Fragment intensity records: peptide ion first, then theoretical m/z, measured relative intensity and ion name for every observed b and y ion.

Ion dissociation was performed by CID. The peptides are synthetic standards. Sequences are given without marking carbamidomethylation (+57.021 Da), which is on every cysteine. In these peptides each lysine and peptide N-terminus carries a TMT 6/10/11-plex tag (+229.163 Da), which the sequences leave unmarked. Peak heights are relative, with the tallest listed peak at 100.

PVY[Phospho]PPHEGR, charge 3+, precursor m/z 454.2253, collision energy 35
175.119(29) [y1]
232.140(9) [y2]
249.625(8) [y4(2+)]
298.151(5) [y5(2+)]
346.677(20) [y6(2+)]
361.183(17) [y3]
426.291(23) [b2]
468.192(3) [y7(2+)]
498.242(14) [y4]
500.746(7) [b6(2+)]
565.268(10) [b7(2+)]
593.778(100) [b8(2+)]
595.295(40) [y5]
669.321(28) [b3]
692.347(11) [y6]
766.374(1) [b4]
935.377(2) [y7]

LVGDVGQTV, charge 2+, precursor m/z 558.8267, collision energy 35
219.134(37) [y2]
343.254(4) [b1]
404.214(7) [y4]
442.323(15) [b2]
503.282(7) [y5]
614.371(11) [b4]
675.331(7) [y7]
713.440(37) [b5]
770.461(7) [b6]
774.399(7) [y8]
898.520(100) [b7]

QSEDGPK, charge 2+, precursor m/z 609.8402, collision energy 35
358.229(9) [b1]
376.276(14) [y1]
445.261(3) [b2]
473.328(5) [y2]
530.350(91) [y3]
574.303(10) [b3]
645.377(7) [y4]
689.330(100) [b4]
746.352(3) [b5]
774.419(2) [y5]
843.405(1) [b6]
861.452(14) [y6]

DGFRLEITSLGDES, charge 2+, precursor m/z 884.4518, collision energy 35
345.197(4) [b1]
530.803(2) [b7(2+)]
581.327(3) [b8(2+)]
607.257(2) [y6]
610.312(2) [y11(2+)]
624.843(6) [b9(2+)]
681.385(8) [b10(2+)]
683.846(1) [y12(2+)]
705.388(2) [b4]
708.305(1) [y7]
709.896(6) [b11(2+)]
712.357(1) [y13(2+)]
767.409(100) [b12(2+)]
818.472(7) [b5]
831.930(25) [b13(2+)]
947.515(5) [b6]
1060.599(4) [b7]
1161.646(2) [b8]
1248.679(2) [b9]
1361.763(2) [b10]
1423.706(7) [y13]

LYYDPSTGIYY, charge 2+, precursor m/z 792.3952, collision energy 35
343.254(2) [b1]
345.145(48) [y2]
458.229(2) [y3]
506.318(4) [b2]
515.250(3) [y4]
616.298(9) [y5]
669.381(9) [b3]
703.330(2) [y6]
784.408(17) [b4]
800.383(5) [y7]
881.461(2) [b5]
915.409(4) [y8]
968.493(11) [b6]
1069.540(8) [b7]
1078.473(1) [y9]
1126.562(13) [b8]
1239.646(100) [b9]
1241.536(3) [y10]

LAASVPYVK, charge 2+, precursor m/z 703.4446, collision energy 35
343.254(20) [b1]
368.234(1) [y4(2+)]
376.276(30) [y1]
414.291(13) [b2]
461.284(1) [y6(2+)]
475.344(11) [y2]
485.328(13) [b3]
532.321(4) [y8(2+)]
572.361(93) [b4]
638.407(12) [y3]
671.429(79) [b5]
735.460(100) [y4]
768.482(4) [b6]
834.529(13) [y5]
921.561(12) [y6]
931.545(8) [b7]
992.598(11) [y7]
1030.613(8) [b8]
1063.635(24) [y8]

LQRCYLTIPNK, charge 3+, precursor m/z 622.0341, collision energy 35
294.189(17) [y3(2+)]
314.211(3) [b3(2+)]
343.254(3) [b1]
350.731(2) [y4(2+)]
376.276(25) [y1]
394.226(3) [b4(2+)]
401.255(1) [y5(2+)]
457.797(3) [y6(2+)]
471.313(7) [b2]
475.758(7) [b5(2+)]
490.319(15) [y2]
532.300(17) [b6(2+)]
539.329(3) [y7(2+)]
582.823(35) [b7(2+)]
587.371(100) [y3]
627.414(2) [b3]
639.366(46) [b8(2+)]
687.892(12) [b9(2+)]
697.395(3) [y9(2+)]
700.456(9) [y4]
744.913(8) [b10(2+)]
761.424(6) [y10(2+)]
787.445(2) [b4]
801.503(6) [y5]
914.587(2) [y6]
950.508(1) [b5]
1063.592(3) [b6]
1164.640(4) [b7]
1277.724(8) [b8]

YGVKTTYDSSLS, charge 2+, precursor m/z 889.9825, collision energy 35
393.198(2) [y4]
450.255(2) [b2]
549.323(2) [b3]
554.842(4) [b6(2+)]
615.824(23) [y9(2+)]
636.374(5) [b7(2+)]
671.288(4) [y6]
693.887(100) [b8(2+)]
737.403(37) [b9(2+)]
772.336(1) [y7]
780.919(5) [b10(2+)]
837.461(31) [b11(2+)]
873.384(3) [y8]
906.581(2) [b4]
1108.677(1) [b6]
1230.641(4) [y9]
1386.731(3) [y11]

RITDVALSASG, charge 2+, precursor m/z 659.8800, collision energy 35
321.140(2) [y4]
386.271(3) [b1]
407.753(6) [b5(2+)]
434.225(7) [y5]
443.271(20) [b6(2+)]
499.813(53) [b7(2+)]
505.262(1) [y6]
543.329(78) [b8(2+)]
578.848(88) [b9(2+)]
600.403(10) [b3]
604.330(6) [y7]
622.364(100) [b10(2+)]
715.430(31) [b4]
719.357(1) [y8]
814.498(9) [b5]
885.536(20) [b6]
998.620(24) [b7]
1085.652(5) [b8]
1156.689(5) [b9]